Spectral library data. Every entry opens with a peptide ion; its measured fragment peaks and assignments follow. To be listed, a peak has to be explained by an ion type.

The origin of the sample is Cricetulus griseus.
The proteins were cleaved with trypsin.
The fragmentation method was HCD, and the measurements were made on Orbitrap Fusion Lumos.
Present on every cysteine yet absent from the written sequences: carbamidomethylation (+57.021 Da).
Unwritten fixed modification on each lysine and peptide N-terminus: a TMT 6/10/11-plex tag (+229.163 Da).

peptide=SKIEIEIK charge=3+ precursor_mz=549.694
230.171	98	intact tag
317.203	12	b1
337.735	23	b2 2+
376.277	56	y1
394.277	17	b3 2+
458.797	100	b4 2+
489.361	47	y2
515.341	21	b5 2+
543.691	12	precursor-H2O 3+
579.862	80	b6 2+
618.403	48	y3
636.404	17	b7 2+
665.940	11	y7 2+
731.487	38	y4
860.531	29	y5
916.589	21	b4
973.614	17	y6
1029.672	11	b5
1158.715	25	b6
Probability: 99%

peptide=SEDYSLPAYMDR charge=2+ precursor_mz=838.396
136.076	22	immonium Y
169.097	21	internal-PA
175.119	95	y1
230.170	60	intact tag
273.120	16	y2-NH3
289.208	10	a1
317.203	18	b1
332.161	31	internal-PAY
404.160	11	y3-NH3
418.250	13	a2
446.245	20	b2
561.273	97	b3
578.228	14	internal-PAYMD
696.341	11	a4
724.336	31	b4
735.314	23	y6-NH3
752.340	39	y6
783.372	18	a5
793.357	31	b5-H2O
811.368	90	b5
865.425	17	y7
896.457	26	a6
906.442	21	b6-H2O
924.451	63	b6
952.457	17	y8
1092.542	22	b8
1115.520	100	y9
1230.547	20	y10
1359.591	12	y11
Probability: 99%

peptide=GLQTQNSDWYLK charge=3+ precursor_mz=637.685
136.076	18	immonium Y
159.092	44	immonium W
230.170	100	intact tag
287.192	7	b1
372.282	7	a2
376.276	79	y1
400.276	21	b2
489.361	60	y2
500.341	7	a3
528.335	34	b3
629.382	19	b4
652.424	35	y3
757.441	16	b5
838.503	10	y4
871.484	7	b6
1056.518	7	b8-NH3
1073.542	35	b8
Probability: 99%

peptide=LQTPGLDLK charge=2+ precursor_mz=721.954
230.170	100	intact tag
315.260	26	a1
343.255	41	b1
376.277	37	y1
383.193	9	internal-PGLD
443.319	7	a2
471.313	47	b2
489.361	48	y2
544.367	16	a3
572.361	27	b3
604.387	11	y3
774.492	7	y5
871.546	59	y6
954.547	25	b7
972.593	12	y7
1083.625	7	y8-NH3
1100.651	6	y8
Probability: 99%